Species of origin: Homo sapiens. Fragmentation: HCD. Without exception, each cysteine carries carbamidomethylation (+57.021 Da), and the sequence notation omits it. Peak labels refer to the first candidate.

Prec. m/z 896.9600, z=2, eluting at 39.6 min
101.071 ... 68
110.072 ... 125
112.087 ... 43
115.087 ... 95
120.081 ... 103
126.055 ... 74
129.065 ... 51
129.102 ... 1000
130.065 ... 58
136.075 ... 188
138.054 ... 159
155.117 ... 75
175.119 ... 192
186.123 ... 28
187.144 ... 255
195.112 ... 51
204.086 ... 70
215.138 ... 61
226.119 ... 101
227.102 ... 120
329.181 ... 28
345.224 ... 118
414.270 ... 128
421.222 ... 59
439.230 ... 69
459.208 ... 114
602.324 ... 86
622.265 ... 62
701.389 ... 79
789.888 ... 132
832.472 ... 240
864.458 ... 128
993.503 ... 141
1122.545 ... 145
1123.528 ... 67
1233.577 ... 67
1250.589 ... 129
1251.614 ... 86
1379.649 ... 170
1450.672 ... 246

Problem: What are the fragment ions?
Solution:
| m/z | ion |
|---|---|
| 175.119 | y1 |
| 345.224 | y3 |
| 602.324 | y5 |
| 701.389 | y6 |
| 864.458 | y7 |
| 993.503 | y8 |
| 1122.545 | y9 |
| 1250.589 | y10 |
| 1379.649 | y11 |
| 1450.672 | y12 |
| 789.888 | y13^2 |
| 215.138 | b2 |
| 414.270 | b4 |
| 1233.577 | y10-17 |
| 187.144 | a2 |
| 329.181 | int. KAE |
| 101.071 | imm Q |
| 112.087 | imm R-17 |
| 136.075 | imm Y |

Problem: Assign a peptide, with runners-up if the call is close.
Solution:
#1 TLKAEQEEYVQEGIR 99%

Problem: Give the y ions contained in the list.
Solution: y1, y3, y5, y6, y7, y8, y9, y10, y11, y12 and y13.